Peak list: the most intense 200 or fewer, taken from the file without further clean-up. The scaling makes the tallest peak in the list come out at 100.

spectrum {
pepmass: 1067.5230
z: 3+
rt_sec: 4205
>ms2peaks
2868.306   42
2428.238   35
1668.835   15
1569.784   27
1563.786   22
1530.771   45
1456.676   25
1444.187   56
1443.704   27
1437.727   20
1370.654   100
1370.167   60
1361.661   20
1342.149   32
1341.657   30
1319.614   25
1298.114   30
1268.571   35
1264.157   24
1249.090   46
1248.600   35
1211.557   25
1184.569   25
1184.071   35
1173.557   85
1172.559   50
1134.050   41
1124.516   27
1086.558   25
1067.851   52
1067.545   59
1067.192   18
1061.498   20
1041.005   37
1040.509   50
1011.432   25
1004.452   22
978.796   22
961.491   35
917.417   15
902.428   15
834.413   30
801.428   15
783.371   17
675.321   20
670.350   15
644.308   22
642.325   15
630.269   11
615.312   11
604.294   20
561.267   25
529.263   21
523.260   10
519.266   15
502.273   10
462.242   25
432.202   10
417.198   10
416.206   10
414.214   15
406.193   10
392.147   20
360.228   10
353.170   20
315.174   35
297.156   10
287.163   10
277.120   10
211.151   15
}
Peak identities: 297.16 (b3-H2O), 315.17 (b3), 462.24 (b4), 519.27 (b5), 834.41 (b8), 1040.51 (y18++), 1041.01 (y18++ isotope), 1184.07 (y20++), 1184.57 (y20++ isotope), 1211.56 (y10), 1248.60 (y21++), 1268.57 (y11), 1298.11 (y22++), 1341.66 (y23++), 1342.15 (y23++ isotope), 1361.66 (y24-NH3++), 1370.17 (y24++), 1443.70 (y25++), 1456.68 (y13), 1569.78 (y14), 1668.84 (y15)
Peptide: NSLFGSVETWPWQVLSTGGKEDVSYEER (0.90)
Modified residues: none
Elemental formula: C143H210N36O48
Bond coverage: 12 of 27
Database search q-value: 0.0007
Species: Mus musculus

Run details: The material is from Mus musculus. Brain capillary fractions isolated from single mouse brains and whole brain lysates; trypsin digestion with phase transfer surfactant; nanoLC on TripleTOF, information-dependent acquisition (IDA) and DIA/SWATH for quantification. Conditions of this sample: time: adult. The protein sample was treated with trypsin for digestion. MS used: TripleTOF 5600.